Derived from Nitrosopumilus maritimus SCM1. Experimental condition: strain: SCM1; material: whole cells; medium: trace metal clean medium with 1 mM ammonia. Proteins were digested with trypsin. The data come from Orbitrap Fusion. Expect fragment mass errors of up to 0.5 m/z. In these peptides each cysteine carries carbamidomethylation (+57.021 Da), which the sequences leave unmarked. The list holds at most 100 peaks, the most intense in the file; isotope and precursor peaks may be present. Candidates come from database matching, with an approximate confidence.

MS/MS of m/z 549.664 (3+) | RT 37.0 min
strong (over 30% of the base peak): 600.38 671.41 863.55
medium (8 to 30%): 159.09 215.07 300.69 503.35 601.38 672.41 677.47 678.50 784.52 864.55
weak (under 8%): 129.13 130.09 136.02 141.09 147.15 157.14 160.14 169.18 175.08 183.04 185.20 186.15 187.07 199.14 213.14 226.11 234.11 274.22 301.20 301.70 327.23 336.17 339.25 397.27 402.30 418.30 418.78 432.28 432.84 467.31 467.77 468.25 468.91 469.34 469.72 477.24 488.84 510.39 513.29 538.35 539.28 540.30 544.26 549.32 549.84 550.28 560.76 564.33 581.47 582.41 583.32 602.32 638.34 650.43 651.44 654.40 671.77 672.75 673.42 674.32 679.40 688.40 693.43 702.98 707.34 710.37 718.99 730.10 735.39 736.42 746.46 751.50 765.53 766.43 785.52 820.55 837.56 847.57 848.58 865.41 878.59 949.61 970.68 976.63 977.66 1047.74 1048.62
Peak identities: 159.09 is imm W; 175.08 is y1; 226.11 is b2; 274.22 is y2; 300.69 is y5++; 402.30 is y3; 467.31 is b4; 503.35 is y4; 600.38 is y5; 601.38 is y5 isotope; 671.41 is y6; 677.47 is b6; 678.50 is b6 isotope; 784.52 is y7; 863.55 is b7; 864.55 is b7 isotope; 970.68 is y8; 976.63 is b8; 977.66 is b8 isotope; 1047.74 is b9; 1048.62 is b9 isotope
Plausible peptides:
1) KPQLPLWLAPTQVR | 99%
Chemical formula: C78H127N21O18 | Calculated monoisotopic mass: 1645.9668 Da | Intensity explained: 55% | Cleavages seen: 10 of 13 | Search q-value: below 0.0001 | From protein: Threonine--tRNA ligase (thrS, A9A2B1) | Position in protein: 497-510 | Taxon: Nitrosopumilus maritimus | Residues whose order the peaks leave open: K1-P2, Q3-L4, P5-L6